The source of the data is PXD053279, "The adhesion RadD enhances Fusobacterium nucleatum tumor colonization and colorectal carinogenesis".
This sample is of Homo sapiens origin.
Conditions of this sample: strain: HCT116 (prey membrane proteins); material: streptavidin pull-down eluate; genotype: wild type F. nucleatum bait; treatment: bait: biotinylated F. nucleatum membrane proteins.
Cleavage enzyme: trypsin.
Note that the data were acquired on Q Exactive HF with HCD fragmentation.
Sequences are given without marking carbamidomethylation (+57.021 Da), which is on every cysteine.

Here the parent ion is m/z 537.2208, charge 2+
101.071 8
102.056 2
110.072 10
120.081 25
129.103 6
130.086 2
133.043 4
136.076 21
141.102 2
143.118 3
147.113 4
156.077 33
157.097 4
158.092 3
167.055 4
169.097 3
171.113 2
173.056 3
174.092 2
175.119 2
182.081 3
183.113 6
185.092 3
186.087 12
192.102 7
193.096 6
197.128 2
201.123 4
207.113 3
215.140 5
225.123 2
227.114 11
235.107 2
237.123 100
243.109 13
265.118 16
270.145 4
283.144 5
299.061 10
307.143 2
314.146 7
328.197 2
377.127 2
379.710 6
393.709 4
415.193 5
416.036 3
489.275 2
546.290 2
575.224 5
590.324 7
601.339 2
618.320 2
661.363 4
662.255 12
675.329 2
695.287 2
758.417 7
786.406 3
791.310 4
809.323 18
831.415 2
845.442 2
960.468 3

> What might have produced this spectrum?
- TYFSCTSAH (99%)

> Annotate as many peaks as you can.
imm. H 110.072, imm. F 120.081, imm. C(cam) 133.043, imm. Y 136.076, y1 156.077, FS-CO internal 207.113, y2 227.114, FS internal 235.107, a2 237.123, b2 265.118, y3 314.146, y4 415.193, y5 575.224, y6 662.255, y7-H2O 791.310, y7 809.323

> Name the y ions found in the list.
y1, y2, y3, y4, y5, y6 and y7.

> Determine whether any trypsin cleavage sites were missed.
No site was missed.

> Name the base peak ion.
At m/z 237.123 the ion is a2, which denotes the first 2 residues (TY), charge 1+, minus CO.

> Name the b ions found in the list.
b2.